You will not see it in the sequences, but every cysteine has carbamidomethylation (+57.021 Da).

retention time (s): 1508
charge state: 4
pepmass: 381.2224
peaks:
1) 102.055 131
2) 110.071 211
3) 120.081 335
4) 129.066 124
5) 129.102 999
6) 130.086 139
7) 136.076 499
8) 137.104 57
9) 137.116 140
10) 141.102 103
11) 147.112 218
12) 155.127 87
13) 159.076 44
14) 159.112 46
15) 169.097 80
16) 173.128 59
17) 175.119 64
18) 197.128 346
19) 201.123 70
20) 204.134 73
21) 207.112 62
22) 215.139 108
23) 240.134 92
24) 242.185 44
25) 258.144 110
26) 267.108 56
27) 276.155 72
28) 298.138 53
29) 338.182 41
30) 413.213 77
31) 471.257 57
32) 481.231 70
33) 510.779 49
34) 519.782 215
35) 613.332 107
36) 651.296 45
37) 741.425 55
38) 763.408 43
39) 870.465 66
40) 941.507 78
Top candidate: EIIKPAEKSLHEK
Probability correct: 0.99
Not ruled out: none
Mods: none
Elemental formula: C68H116N18O21
Protein's organism: Homo sapiens
Observed mass: 1520.860 Da
Order taken from the database: E1-K4, S9-L10
Fragment assignments: 102.06 a1, 110.07 Imm-H, 129.10 y1-H2O, 130.09 y1-NH3, 147.11 y1, 207.11 y3++, 215.14 a2, 258.14 y2-H2O, 276.16 y2, 298.14 int(PAE), 338.18 int(SLH), 413.21 y3, 471.26 y8++, 510.78 y9-H2O++, 519.78 y9++, 613.33 y5, 741.43 y6, 870.47 y7, 941.51 y8

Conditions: Sample organism: Homo sapiens. Experimental condition: material: breast tumour tissue (FFPE) spiked with super-SILAC mix. Enzymatic digestion was performed using trypsin. Frag. method: HCD.